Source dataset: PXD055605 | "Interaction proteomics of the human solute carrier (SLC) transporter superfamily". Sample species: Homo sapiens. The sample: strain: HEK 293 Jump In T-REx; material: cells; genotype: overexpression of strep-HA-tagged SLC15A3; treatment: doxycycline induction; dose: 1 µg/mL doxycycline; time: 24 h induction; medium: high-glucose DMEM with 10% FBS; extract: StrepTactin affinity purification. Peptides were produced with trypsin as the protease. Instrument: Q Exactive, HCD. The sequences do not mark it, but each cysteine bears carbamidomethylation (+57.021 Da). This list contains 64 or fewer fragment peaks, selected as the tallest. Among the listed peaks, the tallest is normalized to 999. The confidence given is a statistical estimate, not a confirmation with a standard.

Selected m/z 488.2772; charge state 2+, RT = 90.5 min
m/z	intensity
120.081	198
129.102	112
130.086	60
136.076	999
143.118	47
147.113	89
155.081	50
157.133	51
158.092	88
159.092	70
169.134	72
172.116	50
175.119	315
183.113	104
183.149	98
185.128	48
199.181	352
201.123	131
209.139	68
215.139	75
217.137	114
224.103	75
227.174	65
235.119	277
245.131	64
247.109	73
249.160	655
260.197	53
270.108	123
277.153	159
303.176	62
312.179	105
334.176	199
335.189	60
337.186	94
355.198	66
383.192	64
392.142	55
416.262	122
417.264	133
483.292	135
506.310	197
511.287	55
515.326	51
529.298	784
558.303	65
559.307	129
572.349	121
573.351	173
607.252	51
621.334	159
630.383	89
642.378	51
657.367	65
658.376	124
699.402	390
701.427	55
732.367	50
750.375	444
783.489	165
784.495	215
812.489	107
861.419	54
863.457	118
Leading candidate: YLGLPGS[+27.9949]LK
Confidence in the match: 0.85
Modifications: formylation on S7
Error: -3.9 ppm
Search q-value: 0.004
Protein: Mannosyl-oligosaccharide glucosidase (MOGS, Q13724)
Position in protein: 297-305
Observed mass: 974.540 Da
Order taken from the database: P5-S7
Interpreted peaks: 136.076 imm. Y, 529.298 y5, 249.160 a2, 699.402 y7, 334.176 b3, 277.153 b2, 270.108 int PGS[+27.9949], 129.102 y1-H2O, 812.489 y8, 147.113 y1, 383.192 int LPGS[+27.9949], 130.086 y1-NH3, 511.287 y5-H2O, 260.197 y2, 642.378 y6